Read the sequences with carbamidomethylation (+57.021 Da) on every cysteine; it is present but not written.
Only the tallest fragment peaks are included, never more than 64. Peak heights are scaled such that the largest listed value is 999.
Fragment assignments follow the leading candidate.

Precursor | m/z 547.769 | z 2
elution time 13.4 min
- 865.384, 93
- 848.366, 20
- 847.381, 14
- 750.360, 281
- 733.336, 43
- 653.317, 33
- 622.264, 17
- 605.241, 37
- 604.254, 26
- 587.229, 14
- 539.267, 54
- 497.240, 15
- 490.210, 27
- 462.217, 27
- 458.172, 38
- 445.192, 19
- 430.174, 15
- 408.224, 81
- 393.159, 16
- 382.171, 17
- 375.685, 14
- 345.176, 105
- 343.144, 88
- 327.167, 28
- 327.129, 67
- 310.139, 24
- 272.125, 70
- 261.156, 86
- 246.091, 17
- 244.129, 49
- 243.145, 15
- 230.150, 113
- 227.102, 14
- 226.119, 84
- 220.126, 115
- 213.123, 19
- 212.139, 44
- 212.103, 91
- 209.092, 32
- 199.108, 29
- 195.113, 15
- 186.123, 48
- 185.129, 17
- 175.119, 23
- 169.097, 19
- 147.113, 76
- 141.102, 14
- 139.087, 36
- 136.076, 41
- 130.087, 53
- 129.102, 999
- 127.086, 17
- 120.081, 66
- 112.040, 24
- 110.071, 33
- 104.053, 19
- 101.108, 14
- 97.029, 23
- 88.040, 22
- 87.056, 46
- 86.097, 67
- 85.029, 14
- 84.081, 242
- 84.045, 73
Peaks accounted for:
147.113,y1
261.156,y2
408.224,y3
539.267,y4
750.360,y6
375.685,y6++
865.384,y7
497.240,y8++
230.150,b2
345.176,b3
129.102,y1-H2O
130.087,y1-NH3
243.145,y2-H2O
244.129,y2-NH3
733.336,y6-NH3
847.381,y7-H2O
848.366,y7-NH3
212.139,b2-H2O
213.123,b2-NH3
327.167,b3-H2O
327.129,internal DPN
343.144,internal PNM
393.159,internal NMF
458.172,internal DPNM
490.210,internal PNMF
604.254,internal PNMFN
84.081,imm. K-NH3
87.056,imm. N
88.040,imm. D
101.108,imm. K
104.053,imm. M
120.081,imm. F
Sequences that fit: {"TKDPNMFNK": 0.99}
Chemical formula: C47H75N13O15S
Monoisotopic mass: 1093.5226 Da
Share of listed intensity explained: 72%
Protein: Plasmodium RESA N-terminal domain-containing protein (PF3D7_0401800, Q8I207)
Residues: 389-397
Species: Plasmodium falciparum
Order not shown by the fragments: P4-N5

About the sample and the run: The analysed material came from Plasmodium falciparum 3D7. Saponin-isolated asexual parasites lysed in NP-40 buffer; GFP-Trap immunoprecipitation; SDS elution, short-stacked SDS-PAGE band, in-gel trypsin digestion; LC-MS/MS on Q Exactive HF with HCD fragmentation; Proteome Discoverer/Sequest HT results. The proteins were cleaved with trypsin. The measurements used Q Exactive HF as the mass spectrometer and HCD for fragmentation.